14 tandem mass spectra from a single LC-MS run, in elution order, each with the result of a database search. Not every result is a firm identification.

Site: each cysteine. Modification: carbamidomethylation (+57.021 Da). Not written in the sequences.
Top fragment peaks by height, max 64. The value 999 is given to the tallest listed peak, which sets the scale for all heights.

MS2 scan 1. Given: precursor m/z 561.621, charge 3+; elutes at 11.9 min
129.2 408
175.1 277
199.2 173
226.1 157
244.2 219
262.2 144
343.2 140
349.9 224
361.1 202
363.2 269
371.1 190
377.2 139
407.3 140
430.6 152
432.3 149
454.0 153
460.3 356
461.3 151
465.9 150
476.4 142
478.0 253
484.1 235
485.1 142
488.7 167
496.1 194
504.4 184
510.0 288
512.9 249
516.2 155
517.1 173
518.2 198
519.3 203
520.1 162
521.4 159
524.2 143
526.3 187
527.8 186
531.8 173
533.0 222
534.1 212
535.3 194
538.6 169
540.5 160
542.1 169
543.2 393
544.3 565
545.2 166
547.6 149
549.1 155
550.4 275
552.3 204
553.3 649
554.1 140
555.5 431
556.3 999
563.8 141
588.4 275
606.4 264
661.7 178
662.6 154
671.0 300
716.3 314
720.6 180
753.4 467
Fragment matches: 175.1 [y1], 226.1 [b2-H2O], 244.2 [b2 or y2-H2O], 262.2 [y2], 343.2 [b3], 361.1 [y3], 460.3 [y4], 461.3 [y4 13C], 478.0 [y8++], 555.5 [p-H2O+++], 588.4 [y5], 606.4 [y10++], 671.0 [y11++], 716.3 [y6], 720.6 [y12++]
ID: ENVEKETHQQVVSR (secure)

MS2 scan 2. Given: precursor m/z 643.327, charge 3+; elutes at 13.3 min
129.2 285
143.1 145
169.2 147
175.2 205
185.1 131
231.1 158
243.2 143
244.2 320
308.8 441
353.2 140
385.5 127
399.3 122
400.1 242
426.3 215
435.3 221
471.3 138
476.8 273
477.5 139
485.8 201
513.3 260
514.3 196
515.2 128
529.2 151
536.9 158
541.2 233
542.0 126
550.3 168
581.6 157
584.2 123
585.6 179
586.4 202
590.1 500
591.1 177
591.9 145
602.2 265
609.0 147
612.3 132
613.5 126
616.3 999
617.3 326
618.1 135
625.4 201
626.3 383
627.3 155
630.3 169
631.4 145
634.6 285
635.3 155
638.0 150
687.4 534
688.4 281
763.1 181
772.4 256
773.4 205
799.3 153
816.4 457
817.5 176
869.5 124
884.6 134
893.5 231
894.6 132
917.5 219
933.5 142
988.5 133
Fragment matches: 129.2 [y1-H2O], 143.1 [b2], 244.2 [y2], 308.8 [y6++], 435.3 [b9++], 616.3 [y6], 617.3 [y6 13C], 687.4 [y7], 688.4 [y7 13C], 772.4 [b8], 816.4 [y8], 817.5 [y8 13C], 869.5 [b9], 893.5 [y18++], 917.5 [y9], 988.5 [y10]
ID: AAPSSKETPAATEAPSSTPK (secure)

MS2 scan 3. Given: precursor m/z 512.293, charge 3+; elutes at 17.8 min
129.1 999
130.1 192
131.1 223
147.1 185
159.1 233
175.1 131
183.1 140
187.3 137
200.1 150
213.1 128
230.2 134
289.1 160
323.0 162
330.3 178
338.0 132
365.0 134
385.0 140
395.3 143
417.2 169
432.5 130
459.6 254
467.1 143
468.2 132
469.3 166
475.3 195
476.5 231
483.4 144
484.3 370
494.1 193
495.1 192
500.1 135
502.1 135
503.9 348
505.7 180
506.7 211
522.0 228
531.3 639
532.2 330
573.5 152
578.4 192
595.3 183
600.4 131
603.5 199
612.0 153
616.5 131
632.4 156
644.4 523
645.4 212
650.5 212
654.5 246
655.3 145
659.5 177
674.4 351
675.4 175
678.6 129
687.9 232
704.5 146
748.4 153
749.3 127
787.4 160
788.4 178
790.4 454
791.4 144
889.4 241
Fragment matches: 129.1 [y1-H2O], 131.1 [a2], 147.1 [y1], 159.1 [b2], 417.2 [y4], 469.3 [b5-H2O], 505.7 [p-H2O+++], 531.3 [y5], 573.5 [y11++], 644.4 [y6], 645.4 [y6 13C], 687.9 [y13++], 790.4 [b8], 791.4 [b8 13C], 889.4 [b9]
ID: SATKVTSDVINAAKK selected as M+2 (probable)

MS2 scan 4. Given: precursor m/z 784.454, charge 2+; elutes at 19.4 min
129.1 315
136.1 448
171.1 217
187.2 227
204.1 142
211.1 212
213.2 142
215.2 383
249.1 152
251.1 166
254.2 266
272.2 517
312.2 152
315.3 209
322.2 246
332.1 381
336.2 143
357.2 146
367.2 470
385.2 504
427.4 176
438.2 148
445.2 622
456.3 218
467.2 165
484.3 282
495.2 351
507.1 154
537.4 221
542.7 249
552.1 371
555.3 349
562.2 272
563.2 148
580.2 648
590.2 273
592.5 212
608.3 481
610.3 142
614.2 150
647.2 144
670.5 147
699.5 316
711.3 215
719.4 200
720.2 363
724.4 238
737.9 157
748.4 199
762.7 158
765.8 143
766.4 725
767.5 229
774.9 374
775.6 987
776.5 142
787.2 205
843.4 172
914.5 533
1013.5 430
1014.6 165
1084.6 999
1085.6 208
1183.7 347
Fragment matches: 171.1 [b2], 254.2 [b3-H2O or y2-H2O], 272.2 [y2 or b3], 357.2 [a4], 367.2 [b4-H2O], 385.2 [b4], 456.3 [a5], 484.3 [b5], 542.7 [y10++], 555.3 [b6], 592.5 [y11++], 699.5 [y13++], 711.3 [y6-H2O], 775.6 [p-H2O++], 914.5 [y8], 1013.5 [y9], 1014.6 [y9 13C], 1084.6 [y10], 1085.6 [y10 13C], 1183.7 [y11]
ID: AVTLVAVKGNQQSPR (probable)

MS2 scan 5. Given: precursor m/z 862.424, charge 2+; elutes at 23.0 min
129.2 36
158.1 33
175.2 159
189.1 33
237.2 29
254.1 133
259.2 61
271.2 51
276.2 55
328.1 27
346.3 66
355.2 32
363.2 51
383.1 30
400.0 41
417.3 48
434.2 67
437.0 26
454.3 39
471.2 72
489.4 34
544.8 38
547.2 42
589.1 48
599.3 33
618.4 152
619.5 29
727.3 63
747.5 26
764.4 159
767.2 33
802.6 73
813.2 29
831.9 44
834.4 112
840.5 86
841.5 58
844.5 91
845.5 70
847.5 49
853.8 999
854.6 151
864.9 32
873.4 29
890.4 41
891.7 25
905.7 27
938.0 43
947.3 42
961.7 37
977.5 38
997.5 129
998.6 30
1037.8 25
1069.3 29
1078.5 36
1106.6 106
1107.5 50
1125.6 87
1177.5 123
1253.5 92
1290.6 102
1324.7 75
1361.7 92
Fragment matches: 158.1 [y1-NH3], 175.2 [y1], 254.1 [b2-NH3], 259.2 [y2-NH3], 271.2 [b2], 276.2 [y2], 346.3 [y3-NH3], 363.2 [y3], 383.1 [b3-NH3], 417.3 [y4-NH3], 434.2 [y4], 454.3 [b4-NH3], 471.2 [b4], 547.2 [y5], 599.3 [b5], 618.4 [y6], 619.5 [y6 13C], 747.5 [y7], 834.4 [y8], 853.8 [p-H2O++], 873.4 [b7-NH3], 890.4 [b7], 977.5 [b8], 997.5 [y9], 998.6 [y9 13C], 1078.5 [a9], 1106.6 [b9], 1125.6 [y10], 1177.5 [b10], 1253.5 [y11], 1290.6 [b11], 1324.7 [y12], 1361.7 [b12]
ID: NREAQQYSEALASTR (secure)

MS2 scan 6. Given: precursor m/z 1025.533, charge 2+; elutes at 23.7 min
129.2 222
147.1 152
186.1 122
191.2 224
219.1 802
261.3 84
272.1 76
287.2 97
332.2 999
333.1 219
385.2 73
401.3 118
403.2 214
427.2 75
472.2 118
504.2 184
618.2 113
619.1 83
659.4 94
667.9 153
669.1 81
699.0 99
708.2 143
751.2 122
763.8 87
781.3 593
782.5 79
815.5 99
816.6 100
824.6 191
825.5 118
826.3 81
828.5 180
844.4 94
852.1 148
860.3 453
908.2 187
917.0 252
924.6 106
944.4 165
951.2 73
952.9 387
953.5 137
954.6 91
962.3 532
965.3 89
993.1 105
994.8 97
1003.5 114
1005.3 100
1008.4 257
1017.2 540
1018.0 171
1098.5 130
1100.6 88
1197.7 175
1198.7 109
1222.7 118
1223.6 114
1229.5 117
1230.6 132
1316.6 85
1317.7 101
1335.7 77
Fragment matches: 147.1 [y1], 191.2 [a2], 219.1 [b2], 332.2 [y3 or b3], 385.2 [b4-H2O], 403.2 [b4], 472.2 [b5-H2O], 504.2 [y5], 618.2 [y6], 667.9 [y12++], 781.3 [y14++], 824.6 [y15++], 828.5 [y8], 860.3 [y16++ or b16++], 952.9 [b18++], 1098.5 [y10], 1197.7 [y11], 1198.7 [y11 13C], 1222.7 [b11], 1223.6 [b11 13C]
ID: AFLASPEHVNRPINGN(deam)GKQ (uncertain); else AFLASPEHVNRPINGNGKQ(deam) (outside chance)

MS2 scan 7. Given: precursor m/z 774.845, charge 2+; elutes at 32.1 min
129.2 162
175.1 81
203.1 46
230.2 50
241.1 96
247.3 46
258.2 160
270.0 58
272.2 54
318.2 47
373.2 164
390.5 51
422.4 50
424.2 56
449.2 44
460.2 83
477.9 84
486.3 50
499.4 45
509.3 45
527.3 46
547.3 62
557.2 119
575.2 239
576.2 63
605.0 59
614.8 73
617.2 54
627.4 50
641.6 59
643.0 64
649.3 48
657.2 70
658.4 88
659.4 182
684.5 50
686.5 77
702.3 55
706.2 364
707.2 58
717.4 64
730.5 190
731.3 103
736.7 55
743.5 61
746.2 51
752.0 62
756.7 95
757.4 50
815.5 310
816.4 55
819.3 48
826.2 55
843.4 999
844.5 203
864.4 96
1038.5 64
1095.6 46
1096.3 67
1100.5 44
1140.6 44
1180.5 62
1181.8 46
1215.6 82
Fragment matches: 230.2 [a2], 241.1 [b2-NH3], 247.3 [y2], 258.2 [b2], 449.2 [y4], 659.4 [b6], 706.2 [y6], 707.2 [y6 13C], 730.5 [b7], 731.3 [b7 13C], 815.5 [a8], 819.3 [y7], 843.4 [b8], 844.5 [b8 13C], 1100.5 [b10], 1215.6 [b11]
ID: TRPCGSALPCDSDL (secure)

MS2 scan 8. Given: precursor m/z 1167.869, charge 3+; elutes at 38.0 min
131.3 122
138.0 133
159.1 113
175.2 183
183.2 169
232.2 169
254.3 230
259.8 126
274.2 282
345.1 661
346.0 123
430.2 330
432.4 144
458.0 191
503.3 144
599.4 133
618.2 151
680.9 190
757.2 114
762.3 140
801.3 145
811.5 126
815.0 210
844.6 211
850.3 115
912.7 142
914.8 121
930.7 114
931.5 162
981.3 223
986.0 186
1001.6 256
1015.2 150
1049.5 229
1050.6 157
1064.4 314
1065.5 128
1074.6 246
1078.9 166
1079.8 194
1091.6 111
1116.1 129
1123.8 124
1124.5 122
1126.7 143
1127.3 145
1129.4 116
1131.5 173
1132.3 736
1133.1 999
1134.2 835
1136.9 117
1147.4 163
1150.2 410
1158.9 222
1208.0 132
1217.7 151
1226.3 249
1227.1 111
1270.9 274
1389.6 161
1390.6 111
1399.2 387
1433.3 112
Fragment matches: 175.2 [y1], 274.2 [b2], 345.1 [b3], 430.2 [a4], 503.3 [y5], 618.2 [b5], 762.3 [b7], 815.0 [y15++], 844.6 [y8], 850.3 [y16++], 930.7 [y17++], 981.3 [y18++], 1049.5 [b10 or y19++], 1064.4 [y10], 1065.5 [y10 13C], 1133.1 [y21++], 1226.3 [y23++]
ID: LCALCSGSISGQPAHTCAPNSHEGYHGFSGALR selected as M+2 (probable)

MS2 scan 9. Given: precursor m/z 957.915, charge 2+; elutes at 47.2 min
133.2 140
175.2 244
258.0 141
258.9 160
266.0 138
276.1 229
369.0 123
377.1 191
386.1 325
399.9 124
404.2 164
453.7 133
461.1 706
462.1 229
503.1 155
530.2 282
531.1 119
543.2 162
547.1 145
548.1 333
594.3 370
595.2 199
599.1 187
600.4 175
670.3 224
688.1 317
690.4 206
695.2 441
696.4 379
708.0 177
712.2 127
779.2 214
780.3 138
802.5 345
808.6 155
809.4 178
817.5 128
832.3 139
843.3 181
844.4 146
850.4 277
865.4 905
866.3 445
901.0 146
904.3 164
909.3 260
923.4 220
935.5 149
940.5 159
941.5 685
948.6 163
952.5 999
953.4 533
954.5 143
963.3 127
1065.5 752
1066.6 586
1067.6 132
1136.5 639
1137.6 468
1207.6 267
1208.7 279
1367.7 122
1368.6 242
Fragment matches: 175.2 [y1], 258.0 [b2-H2O], 276.1 [b2 or y2], 377.1 [y3], 386.1 [b3-H2O], 404.2 [b3], 461.1 [b4], 462.1 [b4 13C], 530.2 [b5-H2O], 548.1 [b5], 594.3 [y5], 695.2 [y6], 779.2 [b7], 780.3 [b7 13C], 832.3 [b8-H2O], 865.4 [y8], 866.3 [y8 13C], 952.5 [y9], 953.4 [y9 13C], 963.3 [b9], 1065.5 [y10], 1066.6 [y10 13C], 1136.5 [y11], 1137.6 [y11 13C], 1207.6 [y12], 1367.7 [y13]
ID: (fo)-SCQGSCAALSGLTGCTTR (favoured); else S(fo)CQGSCAALSGLTGCTTR (outside chance)

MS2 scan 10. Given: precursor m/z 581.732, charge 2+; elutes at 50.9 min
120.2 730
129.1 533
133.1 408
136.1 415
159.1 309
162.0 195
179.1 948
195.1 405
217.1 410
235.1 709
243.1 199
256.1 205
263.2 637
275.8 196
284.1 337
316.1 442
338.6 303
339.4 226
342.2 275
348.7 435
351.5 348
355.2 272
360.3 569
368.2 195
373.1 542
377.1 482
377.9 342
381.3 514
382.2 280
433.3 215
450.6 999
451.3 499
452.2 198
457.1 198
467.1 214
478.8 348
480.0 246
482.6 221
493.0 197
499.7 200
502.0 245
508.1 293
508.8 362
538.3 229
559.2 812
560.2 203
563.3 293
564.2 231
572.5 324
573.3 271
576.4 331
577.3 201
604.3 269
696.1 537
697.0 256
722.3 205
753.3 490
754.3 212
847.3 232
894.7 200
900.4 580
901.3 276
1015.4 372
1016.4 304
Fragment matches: 159.1 [imm. W], 162.0 [y1-NH3], 179.1 [y1], 235.1 [a2], 263.2 [b2], 316.1 [y2], 348.7 [y5++], 355.2 [y3-H2O], 373.1 [y3], 377.1 [y6++], 450.6 [y7++], 467.1 [b4], 508.1 [y8++], 559.2 [y4], 560.2 [y4 13C], 572.5 [p-H2O++], 604.3 [b5], 696.1 [y5], 697.0 [y5 13C], 753.3 [y6], 754.3 [y6 13C], 847.3 [b7], 900.4 [y7], 901.3 [y7 13C], 1015.4 [y8], 1016.4 [y8 13C]
ID: FDFGHWGHC (secure)

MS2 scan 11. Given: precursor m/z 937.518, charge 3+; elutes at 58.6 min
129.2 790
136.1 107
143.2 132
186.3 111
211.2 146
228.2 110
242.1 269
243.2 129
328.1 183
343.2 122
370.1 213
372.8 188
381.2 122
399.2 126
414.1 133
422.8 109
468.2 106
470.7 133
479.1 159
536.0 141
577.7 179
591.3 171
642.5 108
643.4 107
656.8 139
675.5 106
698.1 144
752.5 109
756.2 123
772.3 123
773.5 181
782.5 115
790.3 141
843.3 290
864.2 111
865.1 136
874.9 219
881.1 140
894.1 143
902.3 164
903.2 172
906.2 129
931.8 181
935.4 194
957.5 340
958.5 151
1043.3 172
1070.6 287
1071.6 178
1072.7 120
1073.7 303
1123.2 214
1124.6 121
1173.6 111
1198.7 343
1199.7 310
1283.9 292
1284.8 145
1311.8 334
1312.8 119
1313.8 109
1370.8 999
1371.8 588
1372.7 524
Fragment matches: 143.2 [a2], 536.0 [b10++], 656.8 [y18+++ or b12++], 957.5 [b9], 958.5 [b9 13C], 1070.6 [b10], 1071.6 [b10 13C], 1073.7 [y10], 1198.7 [b11 or y22++], 1311.8 [b12], 1312.8 [b12 13C], 1370.8 [y13], 1371.8 [y13 13C]
ID: AVSRNPFANIQLKPTVTNDRSAPLLS selected as M+1 (uncertain)

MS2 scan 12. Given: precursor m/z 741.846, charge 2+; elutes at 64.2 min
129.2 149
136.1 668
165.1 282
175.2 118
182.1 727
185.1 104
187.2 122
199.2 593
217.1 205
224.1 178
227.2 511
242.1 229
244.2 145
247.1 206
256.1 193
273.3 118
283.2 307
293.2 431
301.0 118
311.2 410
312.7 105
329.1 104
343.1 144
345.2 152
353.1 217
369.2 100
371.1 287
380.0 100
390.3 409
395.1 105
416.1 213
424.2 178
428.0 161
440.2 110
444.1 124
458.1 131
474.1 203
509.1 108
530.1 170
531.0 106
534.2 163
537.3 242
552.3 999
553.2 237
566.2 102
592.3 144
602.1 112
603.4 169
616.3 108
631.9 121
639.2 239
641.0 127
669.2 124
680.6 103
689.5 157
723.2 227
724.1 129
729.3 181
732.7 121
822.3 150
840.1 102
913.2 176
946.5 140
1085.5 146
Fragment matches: 136.1 [imm. Y], 182.1 [y1], 199.2 [a2], 227.2 [b2], 311.2 [y2], 390.3 [b3], 534.2 [y5-H2O], 537.3 [b4], 552.3 [y5], 553.2 [y5 13C], 639.2 [y6], 732.7 [p-H2O++], 946.5 [y9], 1085.5 [b10]
ID: LIYFYGSSPGSEY (secure)

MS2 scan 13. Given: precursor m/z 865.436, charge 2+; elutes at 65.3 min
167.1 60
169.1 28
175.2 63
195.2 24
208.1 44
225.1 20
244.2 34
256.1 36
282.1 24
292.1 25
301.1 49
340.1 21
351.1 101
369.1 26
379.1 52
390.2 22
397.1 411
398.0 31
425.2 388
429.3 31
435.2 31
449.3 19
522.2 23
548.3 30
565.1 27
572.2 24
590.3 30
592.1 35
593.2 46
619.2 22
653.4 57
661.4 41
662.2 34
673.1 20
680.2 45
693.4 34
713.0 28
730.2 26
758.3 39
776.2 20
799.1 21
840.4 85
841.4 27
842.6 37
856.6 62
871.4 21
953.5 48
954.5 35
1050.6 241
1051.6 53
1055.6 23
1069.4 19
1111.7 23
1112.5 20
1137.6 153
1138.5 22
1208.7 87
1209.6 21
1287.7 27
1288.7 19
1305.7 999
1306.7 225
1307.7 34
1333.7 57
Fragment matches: 175.2 [y1], 397.1 [a4], 425.2 [b4], 435.2 [y3], 522.2 [b5], 548.3 [y4], 593.2 [b6], 653.4 [y11++], 661.4 [y5], 680.2 [b7], 856.6 [p-H2O++], 953.5 [y7], 954.5 [y7 13C], 1050.6 [y8], 1051.6 [y8 13C], 1069.4 [b10], 1137.6 [y9], 1138.5 [y9 13C], 1208.7 [y10], 1209.6 [y10 13C], 1287.7 [y11-H2O], 1305.7 [y11], 1306.7 [y11 13C]
ID: (fo)-DSGHPASPYEIIFLR (favoured); else DS(fo)GHPASPYEIIFLR (outside chance)

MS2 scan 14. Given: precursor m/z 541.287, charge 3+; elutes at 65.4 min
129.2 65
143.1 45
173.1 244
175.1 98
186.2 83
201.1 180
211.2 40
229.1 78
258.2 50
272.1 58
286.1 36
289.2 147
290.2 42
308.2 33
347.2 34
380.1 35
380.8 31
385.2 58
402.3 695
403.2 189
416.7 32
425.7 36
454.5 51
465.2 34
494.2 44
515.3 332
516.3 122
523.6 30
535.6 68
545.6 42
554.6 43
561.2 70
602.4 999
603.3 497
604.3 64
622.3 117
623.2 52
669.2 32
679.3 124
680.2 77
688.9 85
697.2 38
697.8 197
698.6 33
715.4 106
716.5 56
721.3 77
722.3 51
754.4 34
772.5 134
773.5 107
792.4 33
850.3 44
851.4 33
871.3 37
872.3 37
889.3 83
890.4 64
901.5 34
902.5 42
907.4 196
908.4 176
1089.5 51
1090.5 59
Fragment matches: 175.1 [y1], 201.1 [a2], 211.2 [b2-H2O], 229.1 [b2], 286.1 [b3], 289.2 [y2], 385.2 [y3-NH3], 402.3 [y3], 403.2 [y3 13C], 425.7 [b7++], 515.3 [y4], 516.3 [y4 13C], 561.2 [b5], 602.4 [y5], 603.3 [y5 13C], 697.8 [y12++], 715.4 [y6], 716.5 [y6 13C], 721.3 [b6], 772.5 [y7], 850.3 [b7], 889.3 [b8-H2O], 901.5 [y8], 907.4 [b8], 1089.5 [b10-H2O], 1090.5 [b10-NH3]
ID: (fo)-SLGKFCEGLSILNR (favoured); else S(fo)LGKFCEGLSILNR (outside chance)

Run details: Origin (species): Sus scrofa domesticus. Extracellular vesicles isolated by differential ultracentrifugation and 0.22 µm filtration; lysed in 8 M urea, trypsin digested; nano-LC C18 75 min gradient on UltiMate 3000 coupled to Orbitrap Fusion Lumos, positive mode, data-dependent acquisition. Sample details: strain: Duroc; material: seminal plasma extracellular vesicles; method: nano-LC C18, Orbitrap Fusion Lumos, positive mode, data-dependent acquisition. Proteins were proteolysed with trypsin. For these spectra the fragmentation method was HCD. Fragment masses are of low resolution, good to about 0.5 m/z.